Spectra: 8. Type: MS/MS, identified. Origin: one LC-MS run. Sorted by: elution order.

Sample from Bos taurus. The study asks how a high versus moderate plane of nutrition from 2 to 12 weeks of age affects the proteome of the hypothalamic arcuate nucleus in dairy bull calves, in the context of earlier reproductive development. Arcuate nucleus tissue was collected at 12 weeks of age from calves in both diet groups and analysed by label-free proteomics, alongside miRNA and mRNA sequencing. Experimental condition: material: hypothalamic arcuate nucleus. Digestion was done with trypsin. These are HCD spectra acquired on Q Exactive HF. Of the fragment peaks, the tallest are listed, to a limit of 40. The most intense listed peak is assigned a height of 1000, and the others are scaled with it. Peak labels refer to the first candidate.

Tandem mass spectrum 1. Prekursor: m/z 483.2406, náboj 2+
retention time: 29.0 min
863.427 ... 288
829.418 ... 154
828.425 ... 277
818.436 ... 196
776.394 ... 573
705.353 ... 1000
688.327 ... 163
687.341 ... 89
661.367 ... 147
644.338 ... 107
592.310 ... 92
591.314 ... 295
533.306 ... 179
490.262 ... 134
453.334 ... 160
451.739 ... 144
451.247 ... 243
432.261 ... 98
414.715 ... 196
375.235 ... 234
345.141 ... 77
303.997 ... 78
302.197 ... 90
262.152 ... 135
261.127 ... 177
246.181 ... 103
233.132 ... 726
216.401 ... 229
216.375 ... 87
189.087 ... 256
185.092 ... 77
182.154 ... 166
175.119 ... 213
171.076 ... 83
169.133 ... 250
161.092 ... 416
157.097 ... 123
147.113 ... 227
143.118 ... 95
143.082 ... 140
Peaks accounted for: y1 175.119 | y2 262.152 | y3 375.235 | y4 490.262 | y5 591.314 | y6 705.353 | y7 818.436 | b2 261.127 | y6-H2O 687.341 | y6-NH3 688.327 | a2 233.132
Best hit: M[Oxidation]LNTDLSR
Estimated confidence: almost certain, 99%
Chemical formula: C38H68N12O15S
Backbone bonds with an ion: 7 of 7
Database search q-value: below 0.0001
Further peaks fit a co-eluting peptide: TSDQTWVK (2+, m/z 482.74): y1 147.113 | b2 189.087 | y2 246.181 | y3 432.261 | y4 533.306 | y5 661.367 | y6 776.394 | y7 863.427

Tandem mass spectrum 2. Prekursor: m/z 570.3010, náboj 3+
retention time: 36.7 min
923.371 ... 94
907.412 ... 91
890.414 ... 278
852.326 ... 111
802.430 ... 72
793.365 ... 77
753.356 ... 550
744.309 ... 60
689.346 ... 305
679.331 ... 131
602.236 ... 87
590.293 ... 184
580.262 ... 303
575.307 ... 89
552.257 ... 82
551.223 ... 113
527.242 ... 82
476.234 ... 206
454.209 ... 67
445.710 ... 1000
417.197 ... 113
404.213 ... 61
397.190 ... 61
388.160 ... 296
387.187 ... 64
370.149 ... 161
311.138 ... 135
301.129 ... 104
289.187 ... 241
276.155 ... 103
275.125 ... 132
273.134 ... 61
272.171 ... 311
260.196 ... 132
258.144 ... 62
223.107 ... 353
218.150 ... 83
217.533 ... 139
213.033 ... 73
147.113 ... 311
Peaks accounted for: y1 147.113 | y2 276.155 | y3 404.213 | b8++ 476.234 | y2-H2O 258.144 | y3-NH3 387.187
Best hit: IEQIQDSHAAVIQEK
Estimated confidence: highly likely, 90%
Chemical formula: C73H121N21O26
Backbone bonds with an ion: 4 of 14
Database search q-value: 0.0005
Species: Bos taurus
Further peaks fit a co-eluting peptide: HHAAYVNNLNVAEEK (3+, m/z 570.29): b2 275.125 | b4 417.197 | y5 575.307 | b5 580.262 | b6 679.331 | y6 689.346 | y7 802.430 | b8 907.412

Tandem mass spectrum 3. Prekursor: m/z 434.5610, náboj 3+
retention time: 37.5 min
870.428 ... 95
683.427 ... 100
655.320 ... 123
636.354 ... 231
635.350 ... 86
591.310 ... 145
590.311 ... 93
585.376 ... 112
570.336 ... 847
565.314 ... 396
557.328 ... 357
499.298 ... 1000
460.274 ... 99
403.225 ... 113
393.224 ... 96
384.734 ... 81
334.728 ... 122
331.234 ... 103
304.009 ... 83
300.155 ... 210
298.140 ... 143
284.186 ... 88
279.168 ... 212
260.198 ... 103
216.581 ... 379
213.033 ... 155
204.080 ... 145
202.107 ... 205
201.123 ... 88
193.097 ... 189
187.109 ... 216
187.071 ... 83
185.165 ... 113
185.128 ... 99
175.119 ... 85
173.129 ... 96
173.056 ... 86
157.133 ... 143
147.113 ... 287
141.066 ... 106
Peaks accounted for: y1 147.113 | y2 260.198 | y3 331.234 | y4 460.274 | y5 557.328 | y5++ 279.168 | y10++ 565.314 | b2 173.056 | internal PEA 298.140
Best hit: GDSDRLTPEALK
Estimated confidence: almost certain, 99%
Chemical formula: C54H92N16O21
Backbone bonds with an ion: 6 of 11
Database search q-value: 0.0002
Species: Bos taurus

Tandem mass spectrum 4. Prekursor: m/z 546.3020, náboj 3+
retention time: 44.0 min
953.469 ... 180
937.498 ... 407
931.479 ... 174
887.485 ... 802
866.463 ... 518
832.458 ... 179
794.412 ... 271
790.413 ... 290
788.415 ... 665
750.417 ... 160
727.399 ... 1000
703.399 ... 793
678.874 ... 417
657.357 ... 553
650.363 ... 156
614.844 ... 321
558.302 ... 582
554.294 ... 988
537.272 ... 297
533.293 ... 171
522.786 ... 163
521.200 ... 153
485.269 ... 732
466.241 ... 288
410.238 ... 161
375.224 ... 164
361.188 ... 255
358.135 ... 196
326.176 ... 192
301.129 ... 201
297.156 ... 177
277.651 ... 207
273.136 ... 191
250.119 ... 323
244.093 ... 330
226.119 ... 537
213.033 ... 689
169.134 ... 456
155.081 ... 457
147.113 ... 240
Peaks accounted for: y1 147.113 | y3 375.224 | y7 788.415 | y8 887.485 | b5 554.294 | b5++ 277.651 | b6++ 326.176 | b7 750.417 | y9-NH3++ 485.269 | b5-NH3 537.272 | b8-NH3 832.458 | internal PAQ 297.156
Best hit: KEPAQPVVGEQVLDK
Estimated confidence: highly likely, 90%
Chemical formula: C72H121N19O24
Backbone bonds with an ion: 6 of 14
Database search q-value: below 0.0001
Species: Bos taurus
Further peaks fit a co-eluting peptide: GPAYGLSAEVK (2+, m/z 546.29): b2 155.081 | b3 226.119 | y5 533.293 | y7 703.399 | y8 866.463 | y9 937.498

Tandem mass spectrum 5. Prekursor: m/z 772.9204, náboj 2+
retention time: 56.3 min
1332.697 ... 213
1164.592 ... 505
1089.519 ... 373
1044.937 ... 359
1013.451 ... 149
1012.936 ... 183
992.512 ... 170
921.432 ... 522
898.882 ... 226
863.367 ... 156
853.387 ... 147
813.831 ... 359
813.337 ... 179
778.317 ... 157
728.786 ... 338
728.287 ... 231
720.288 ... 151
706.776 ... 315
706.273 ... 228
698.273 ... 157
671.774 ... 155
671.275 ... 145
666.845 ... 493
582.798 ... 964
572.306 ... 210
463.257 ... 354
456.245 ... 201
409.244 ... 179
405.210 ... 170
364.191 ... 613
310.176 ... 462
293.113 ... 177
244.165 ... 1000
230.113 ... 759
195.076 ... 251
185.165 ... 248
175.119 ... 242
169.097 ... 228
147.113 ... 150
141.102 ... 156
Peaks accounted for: y1 147.113 | y2 244.165 | y4 456.245 | y11 1164.592 | y11++ 582.798 | y13 1332.697 | y13++ 666.845 | y9-H2O 992.512 | a2 185.165
Best hit: VLPAPGQESPIPDPK
Estimated confidence: highly likely, 90%
Chemical formula: C70H113N17O22
Backbone bonds with an ion: 5 of 14
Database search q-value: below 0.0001
Species: Bos taurus

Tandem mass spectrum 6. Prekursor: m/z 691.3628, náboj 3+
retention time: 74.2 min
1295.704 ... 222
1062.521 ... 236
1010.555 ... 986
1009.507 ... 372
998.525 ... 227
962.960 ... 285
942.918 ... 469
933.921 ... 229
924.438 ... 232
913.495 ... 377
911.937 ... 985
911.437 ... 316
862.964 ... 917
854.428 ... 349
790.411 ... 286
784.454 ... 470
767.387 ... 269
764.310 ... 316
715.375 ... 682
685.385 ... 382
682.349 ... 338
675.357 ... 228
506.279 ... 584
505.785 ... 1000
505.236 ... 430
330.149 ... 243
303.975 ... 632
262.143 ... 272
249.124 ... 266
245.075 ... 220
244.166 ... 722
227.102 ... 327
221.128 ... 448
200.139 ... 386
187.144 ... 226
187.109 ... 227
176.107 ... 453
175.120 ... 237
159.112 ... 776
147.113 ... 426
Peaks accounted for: y1 147.113 | y2 244.166 | y6 685.385 | y7 784.454 | y8 913.495 | y9 1010.555 | y9++ 505.785 | y12 1295.704 | y16++ 862.964 | b10 1062.521 | b3-H2O 330.149 | b10-CH4SO 998.525
Best hit: ISM[Oxidation]PGFKGEVPEVDVNLPK
Estimated confidence: highly likely, 90%
Chemical formula: C93H150N22O29S
Backbone bonds with an ion: 8 of 18
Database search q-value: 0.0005
Species: Bos taurus

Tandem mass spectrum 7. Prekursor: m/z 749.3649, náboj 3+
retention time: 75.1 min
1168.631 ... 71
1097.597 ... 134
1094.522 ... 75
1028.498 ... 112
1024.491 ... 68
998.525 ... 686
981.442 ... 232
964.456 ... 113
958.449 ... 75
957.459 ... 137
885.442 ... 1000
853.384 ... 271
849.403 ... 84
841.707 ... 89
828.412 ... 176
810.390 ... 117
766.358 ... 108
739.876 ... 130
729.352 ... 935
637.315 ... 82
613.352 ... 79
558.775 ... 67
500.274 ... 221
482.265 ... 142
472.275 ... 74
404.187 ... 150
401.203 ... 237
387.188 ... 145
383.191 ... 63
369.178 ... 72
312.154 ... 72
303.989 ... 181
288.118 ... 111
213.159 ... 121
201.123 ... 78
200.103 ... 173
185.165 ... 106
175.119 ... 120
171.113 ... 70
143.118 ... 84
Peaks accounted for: y1 175.119 | y4 637.315 | y5 766.358 | y6 853.384 | y7 981.442 | y8 1094.522 | b2 200.103 | b7++ 369.178 | y16-H2O++ 958.449
Best hit: AQLEGHTVQSTLQSEEWFR
Estimated confidence: highly likely, 90%
Chemical formula: C98H148N28O33
Backbone bonds with an ion: 8 of 18
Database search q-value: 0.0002
Species: Bos taurus
Further peaks fit a co-eluting peptide: LSEAVLGVPLDGGDR (2+, m/z 749.40): b2 201.123 | b4 401.203 | y4 404.187 | b5 500.274 | b6 613.352 | y7 729.352 | y9 885.442 | y10 998.525 | y11 1097.597 | y12 1168.631

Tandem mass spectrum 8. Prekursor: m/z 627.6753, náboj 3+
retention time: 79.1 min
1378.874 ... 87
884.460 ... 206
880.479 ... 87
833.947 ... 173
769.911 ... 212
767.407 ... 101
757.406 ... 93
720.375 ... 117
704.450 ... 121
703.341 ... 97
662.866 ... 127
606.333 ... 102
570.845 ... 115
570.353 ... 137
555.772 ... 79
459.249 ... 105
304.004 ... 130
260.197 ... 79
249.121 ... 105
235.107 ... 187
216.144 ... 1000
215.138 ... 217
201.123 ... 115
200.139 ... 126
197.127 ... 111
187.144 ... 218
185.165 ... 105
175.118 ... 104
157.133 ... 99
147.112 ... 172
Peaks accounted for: y1 147.112 | y11++ 662.866 | y12++ 720.375 | y13++ 769.911 | y14++ 833.947 | y15++ 884.460 | b2 215.138 | b2-H2O 197.127 | a2 187.144
Best hit: ITQVDFLPREVVSYSK
Estimated confidence: highly likely, 90%
Chemical formula: C86H137N21O26
Backbone bonds with an ion: 6 of 15
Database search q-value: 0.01
Species: Bos taurus